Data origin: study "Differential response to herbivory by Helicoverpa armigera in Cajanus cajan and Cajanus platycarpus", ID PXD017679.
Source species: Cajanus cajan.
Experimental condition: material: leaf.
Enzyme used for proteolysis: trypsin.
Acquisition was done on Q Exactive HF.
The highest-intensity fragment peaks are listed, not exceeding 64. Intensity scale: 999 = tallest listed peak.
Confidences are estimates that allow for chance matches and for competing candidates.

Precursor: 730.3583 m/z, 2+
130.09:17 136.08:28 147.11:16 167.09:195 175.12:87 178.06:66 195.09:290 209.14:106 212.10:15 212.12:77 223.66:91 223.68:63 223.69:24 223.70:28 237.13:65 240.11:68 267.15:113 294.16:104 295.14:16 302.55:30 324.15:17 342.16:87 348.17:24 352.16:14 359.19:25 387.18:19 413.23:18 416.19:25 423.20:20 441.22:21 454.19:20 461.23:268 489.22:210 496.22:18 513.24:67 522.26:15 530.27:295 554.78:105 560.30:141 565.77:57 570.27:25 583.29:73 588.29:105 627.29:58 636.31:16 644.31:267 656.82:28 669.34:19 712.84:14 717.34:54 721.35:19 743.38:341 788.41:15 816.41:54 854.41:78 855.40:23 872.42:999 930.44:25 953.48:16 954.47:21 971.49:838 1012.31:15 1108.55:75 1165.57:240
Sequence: FFGHVEVNPNGSR
How sure: 99%
PTMs: none
Theoretical neutral mass: 1458.7004 Da
Share of listed intensity explained: 87%
Cleavages seen: 9 of 12
From protein: Alpha-1,4 glucan phosphorylase (KK1_015613, A0A151SZD7)
Matched peaks: y8 = 872.42; y9 = 971.49; y7 = 743.38; y5 = 530.27; int. GH = 195.09; a4 = 461.23; y6 = 644.31; y11 = 1165.57; b4 = 489.22; int. GH-CO = 167.09; a5 = 560.30; a2 = 267.15; int. HV-CO = 209.14; y10 2+ = 554.78; b5 = 588.29; int. GHV = 294.16; y1 = 175.12; int. FGH = 342.16; y8-H2O = 854.41; y10 = 1108.55; y11 2+ = 583.29; y5-NH3 = 513.24; int. HV = 237.13; y6-NH3 = 627.29; b6 = 717.34; b7 = 816.41; y12 2+ = 656.82; y4-NH3 = 416.19; b8 = 930.44; y8-NH3 = 855.40; int. FGHV = 441.22; y9-NH3 = 954.47; int. GHVE = 423.20; p-H2O 2+ = 721.35; b2 = 295.14; y9-H2O = 953.48; a7 = 788.41; int. NP = 212.10; b3 = 352.16